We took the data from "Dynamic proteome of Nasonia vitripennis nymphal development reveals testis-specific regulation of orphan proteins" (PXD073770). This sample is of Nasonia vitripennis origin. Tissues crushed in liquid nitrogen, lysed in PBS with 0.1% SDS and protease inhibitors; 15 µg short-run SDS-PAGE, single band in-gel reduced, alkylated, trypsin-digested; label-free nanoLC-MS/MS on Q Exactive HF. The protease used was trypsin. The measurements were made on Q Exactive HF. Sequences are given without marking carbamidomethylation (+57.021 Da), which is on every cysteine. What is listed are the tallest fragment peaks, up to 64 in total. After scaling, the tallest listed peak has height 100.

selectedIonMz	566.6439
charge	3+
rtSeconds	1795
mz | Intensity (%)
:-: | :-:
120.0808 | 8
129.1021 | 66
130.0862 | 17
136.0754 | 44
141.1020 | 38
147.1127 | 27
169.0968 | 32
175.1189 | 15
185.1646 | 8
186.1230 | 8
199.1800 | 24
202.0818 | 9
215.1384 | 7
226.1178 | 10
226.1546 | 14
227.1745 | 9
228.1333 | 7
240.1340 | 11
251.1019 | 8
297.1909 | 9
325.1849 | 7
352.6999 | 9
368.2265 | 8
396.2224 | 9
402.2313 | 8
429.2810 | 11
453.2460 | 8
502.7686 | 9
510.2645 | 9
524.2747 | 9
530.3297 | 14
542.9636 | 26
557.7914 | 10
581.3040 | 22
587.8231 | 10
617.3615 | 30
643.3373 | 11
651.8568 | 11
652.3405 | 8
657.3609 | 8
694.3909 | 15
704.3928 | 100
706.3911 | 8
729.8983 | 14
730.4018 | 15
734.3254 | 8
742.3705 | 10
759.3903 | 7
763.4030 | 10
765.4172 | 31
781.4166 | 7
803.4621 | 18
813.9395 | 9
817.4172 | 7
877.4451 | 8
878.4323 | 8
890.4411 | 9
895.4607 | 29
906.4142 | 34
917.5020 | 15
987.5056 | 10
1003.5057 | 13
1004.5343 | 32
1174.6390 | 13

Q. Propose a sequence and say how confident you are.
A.
1. APAGVQGLSNVSSTGPKK (0.99)

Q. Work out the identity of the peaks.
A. y7 at 704.3928, y1-18 at 129.1021, a2 at 141.1020, y10 at 1004.5343, b2 at 169.0968, y16^2 at 765.4172, y6 at 617.3615, b10 at 895.4607, y1 at 147.1127, y17^3 at 542.9636, b7 at 581.3040, y8 at 803.4621, y1-17 at 130.0862, b8 at 694.3909, y15^2 iso1 at 730.4018, y9 at 917.5020, y5 at 530.3297, y15^2 at 729.8983, int(PK) at 226.1546, y12 at 1174.6390, y13-17^2 at 643.3373, b3 at 240.1340, y4 at 429.2810, y13^2 at 651.8568, b9-18 at 763.4030, y10-17 at 987.5056, y12^2 at 587.8231, int(PAG) at 226.1178, y7^2 at 352.6999, b5 at 396.2224, int(PAGVQG) at 510.2645, y10^2 at 502.7686, y17^2 at 813.9395, int(SN) at 202.0818, b10-17 at 878.4323, a5 at 368.2265, b10-18 at 877.4451, y8^2 at 402.2313, int(PAGVQ) at 453.2460, int(PAGV) at 325.1849, int(VQ) at 228.1333, b9 at 781.4166